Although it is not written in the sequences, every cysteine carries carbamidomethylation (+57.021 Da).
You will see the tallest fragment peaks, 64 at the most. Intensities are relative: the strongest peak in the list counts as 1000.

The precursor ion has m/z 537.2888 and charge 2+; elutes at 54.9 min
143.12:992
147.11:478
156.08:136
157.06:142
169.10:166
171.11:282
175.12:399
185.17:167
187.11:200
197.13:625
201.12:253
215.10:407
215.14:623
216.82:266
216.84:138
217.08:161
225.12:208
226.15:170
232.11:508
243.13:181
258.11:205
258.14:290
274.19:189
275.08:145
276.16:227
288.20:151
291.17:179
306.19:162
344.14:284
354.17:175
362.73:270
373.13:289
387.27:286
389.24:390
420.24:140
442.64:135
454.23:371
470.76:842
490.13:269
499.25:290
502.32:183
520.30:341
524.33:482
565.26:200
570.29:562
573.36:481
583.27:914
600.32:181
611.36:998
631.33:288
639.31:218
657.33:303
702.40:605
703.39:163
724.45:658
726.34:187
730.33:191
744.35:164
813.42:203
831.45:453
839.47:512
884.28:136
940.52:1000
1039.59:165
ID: ELEEALLEK 0.99
Modified residues: none | Intensity explained: 20% | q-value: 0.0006 | Observed mass: 1072.563 Da
Peak identities: 147.11 [y1], 215.14 [a2], 225.12 [b2-H2O], 243.13 [b2], 258.14 [y2-H2O], 276.16 [y2], 354.17 [b3-H2O], 389.24 [y3], 502.32 [y4], 573.36 [y5], 702.40 [y6], 831.45 [y7]

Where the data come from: The sample was sourced from Bos taurus. Recorded for this sample: material: testes parenchyma. Proteins were digested with trypsin. Mass spectrometer Q Exactive, fragmentation HCD.